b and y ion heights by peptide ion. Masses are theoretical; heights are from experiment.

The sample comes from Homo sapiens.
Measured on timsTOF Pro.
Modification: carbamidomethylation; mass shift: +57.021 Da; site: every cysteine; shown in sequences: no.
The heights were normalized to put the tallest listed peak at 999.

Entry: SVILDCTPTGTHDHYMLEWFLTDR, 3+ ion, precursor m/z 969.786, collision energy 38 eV
(300.192; 423) = b3,(391.194; 423) = y3,(528.303; 373) = b5,(651.346; 270) = y5,
(687.332; 266) = y10 2+,(767.851; 356) = b14 2+,(789.381; 198) = b7,(837.425; 207) = y6,
(881.904; 468) = y13 2+,(932.428; 189) = y14 2+,(966.468; 112) = y7,(971.445; 248) = b17 2+,
(1035.967; 306) = b18 2+,(1044.503; 261) = b10,(1059.989; 999) = y17 2+,(1079.552; 274) = y8,
(1110.513; 266) = y18 2+,(1190.528; 981) = y19 2+,(1248.041; 603) = y20 2+,(1304.583; 391) = y21 2+,
(1361.125; 472) = y22 2+

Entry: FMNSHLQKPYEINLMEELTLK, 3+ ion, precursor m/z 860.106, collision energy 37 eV
(260.197; 378) = y2,(279.116; 240) = b2,(361.245; 332) = y3,(393.159; 252) = b3,
(474.329; 215) = y4,(480.191; 335) = b4,(493.747; 397) = b8 2+,(603.371; 335) = y5,
(617.250; 363) = b5,(623.805; 347) = b10 2+,(688.327; 999) = b11 2+,(730.334; 264) = b6,
(732.414; 430) = y6,(744.869; 652) = b12 2+,(796.916; 353) = y13 2+,(801.890; 369) = b13 2+,
(858.393; 280) = b7,(858.432; 212) = b14 2+,(860.963; 252) = y14 2+,(863.454; 464) = y7,
(924.992; 246) = y15 2+,(976.538; 317) = y8,(981.534; 197) = y16 2+,(986.488; 559) = b8,
(988.474; 310) = b16 2+,(1052.995; 274) = b17 2+,(1090.581; 476) = y9,(1093.580; 184) = y18 2+,
(1109.537; 258) = b18 2+,(1150.601; 421) = y19 2+,(1160.061; 255) = b19 2+,(1203.665; 200) = y10,
(1216.122; 286) = y20 2+,(1332.708; 129) = y11,(1592.824; 145) = y13

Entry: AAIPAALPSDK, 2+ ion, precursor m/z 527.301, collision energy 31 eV
(349.172; 68) = y3,(353.218; 772) = b4,(446.225; 885) = y4,(559.309; 643) = y5,
(701.383; 674) = y7,(798.436; 999) = y8

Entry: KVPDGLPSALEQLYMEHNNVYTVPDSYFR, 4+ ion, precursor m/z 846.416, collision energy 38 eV
(392.685; 655) = y6 2+,(440.250; 666) = b4,(492.743; 500) = y8 2+,(572.283; 644) = y4,
(574.275; 526) = y9 2+,(610.356; 559) = b6,(618.335; 660) = b12 2+,(674.877; 849) = b13 2+,
(687.310; 655) = y5,(784.362; 999) = y6,(794.441; 457) = b8,(865.478; 398) = b9,
(883.431; 505) = y7,(886.450; 607) = b16 2+,(978.562; 483) = b10,(984.479; 317) = y8,
(1012.001; 333) = b18 2+,(1017.954; 564) = y16 2+,(1069.023; 424) = b19 2+,(1074.496; 559) = y17 2+,
(1107.604; 102) = b11,(1118.557; 473) = b20 2+,(1138.526; 612) = y18 2+,(1147.542; 478) = y9,
(1200.089; 344) = b21 2+,(1203.047; 258) = y19 2+,(1235.663; 199) = b12,(1250.612; 381) = b22 2+,
(1300.147; 671) = b23 2+,(1387.150; 242) = y23 2+

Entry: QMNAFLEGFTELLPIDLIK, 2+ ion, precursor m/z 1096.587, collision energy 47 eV
(374.149; 999) = b3,(445.186; 749) = b4,(592.255; 539) = b5,(698.445; 729) = y6,
(705.339; 819) = b6,(811.529; 949) = y7,(834.381; 430) = b7,(891.403; 290) = b8,
(924.613; 709) = y8,(1038.471; 719) = b9,(1053.655; 509) = y9,(1154.703; 749) = y10,
(1358.793; 519) = y12,(1487.836; 250) = y13,(1494.730; 709) = b13,(1600.920; 619) = y14

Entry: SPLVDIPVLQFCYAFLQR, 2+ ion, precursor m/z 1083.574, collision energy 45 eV
(298.176; 322) = b3,(303.178; 520) = y2,(397.245; 304) = b4,(416.262; 41) = y3,
(512.271; 838) = b5,(563.330; 447) = y4,(625.356; 999) = b6,(722.408; 207) = b7,
(797.430; 304) = y6,(821.477; 212) = b8,(957.461; 437) = y7,(1062.619; 170) = b10,
(1104.530; 110) = y8,(1209.688; 230) = b11,(1345.672; 368) = y10,(1444.741; 138) = y11,
(1541.793; 327) = y12,(1654.877; 341) = y13

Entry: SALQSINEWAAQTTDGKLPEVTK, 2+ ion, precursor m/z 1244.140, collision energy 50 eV
(573.324; 500) = y5,(686.408; 999) = y6,(986.552; 584) = y9,(1100.537; 716) = b10,
(1188.647; 415) = y11,(1458.780; 368) = y14

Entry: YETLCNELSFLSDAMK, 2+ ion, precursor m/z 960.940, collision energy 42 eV
(278.153; 58) = y2,(349.190; 733) = y3,(394.161; 798) = b3,(464.217; 298) = y4,
(507.245; 902) = b4,(551.249; 370) = y5,(664.333; 707) = y6,(667.276; 357) = b5,
(811.402; 999) = y7,(898.434; 435) = y8,(910.361; 590) = b7,(1011.518; 590) = y9,
(1023.445; 428) = b8,(1140.561; 441) = y10,(1414.634; 227) = y12,(1527.718; 318) = y13

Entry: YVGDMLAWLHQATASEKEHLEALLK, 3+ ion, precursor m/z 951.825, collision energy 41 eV
(263.139; 104) = b2,(566.228; 583) = b5,(679.312; 822) = b6,(951.464; 843) = b17 2+,
(1052.563; 375) = y18 2+,(1088.081; 999) = y19 2+,(1267.657; 385) = y22 2+,(1296.168; 916) = y23 2+

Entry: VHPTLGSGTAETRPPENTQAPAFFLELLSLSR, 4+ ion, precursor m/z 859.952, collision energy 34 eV
(237.135; 527) = b2,(375.235; 422) = y3,(425.725; 515) = b9 2+,(435.235; 391) = b4,
(462.267; 321) = y4,(525.764; 469) = b11 2+,(548.319; 228) = b5,(575.351; 519) = y5,
(576.288; 101) = b12 2+,(654.339; 732) = b13 2+,(688.435; 205) = y6,(692.373; 213) = b7,
(696.898; 445) = y12 2+,(815.913; 333) = b16 2+,(817.478; 283) = y7,(850.442; 287) = b9,
(872.934; 465) = b17 2+,(921.479; 209) = b10,(930.562; 170) = y8,(987.487; 476) = b19 2+,
(1023.006; 999) = b20 2+,(1065.565; 244) = y19 2+,(1071.532; 197) = b21 2+,(1077.630; 217) = y9,
(1107.051; 240) = b22 2+,(1180.585; 356) = b23 2+,(1224.699; 287) = y10,(1254.119; 244) = b24 2+,
(1295.736; 132) = y11,(1310.661; 465) = b25 2+,(1375.183; 310) = b26 2+,(1392.789; 89) = y12